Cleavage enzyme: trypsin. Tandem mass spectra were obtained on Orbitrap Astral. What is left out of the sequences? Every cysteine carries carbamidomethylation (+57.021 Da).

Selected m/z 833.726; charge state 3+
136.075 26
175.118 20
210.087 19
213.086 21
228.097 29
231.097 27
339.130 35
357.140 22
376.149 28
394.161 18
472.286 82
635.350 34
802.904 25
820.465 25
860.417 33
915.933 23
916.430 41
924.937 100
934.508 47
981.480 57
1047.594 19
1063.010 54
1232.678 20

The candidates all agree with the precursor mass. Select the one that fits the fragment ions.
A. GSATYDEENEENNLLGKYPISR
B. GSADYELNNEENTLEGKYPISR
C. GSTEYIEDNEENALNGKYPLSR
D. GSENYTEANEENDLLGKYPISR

Candidate C.

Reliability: almost certain
Ions assigned:
- immonium Y, 136.075
- y1, 175.118
- TE-18 internal, 213.086
- b3-18, 228.097
- TE internal, 231.097
- b4-18, 357.140
- TEY-18 internal, 376.149
- TEY internal, 394.161
- y4, 472.286
- y5, 635.350
- y14^2+, 802.904
- y7, 820.465
- y15^2+, 860.417
- y16-18^2+, 915.933
- y16-17^2+, 916.430
- y16^2+, 924.937
- y8, 934.508
- y17^2+, 981.480
- y9, 1047.594
- y18^2+, 1063.010
- y11, 1232.678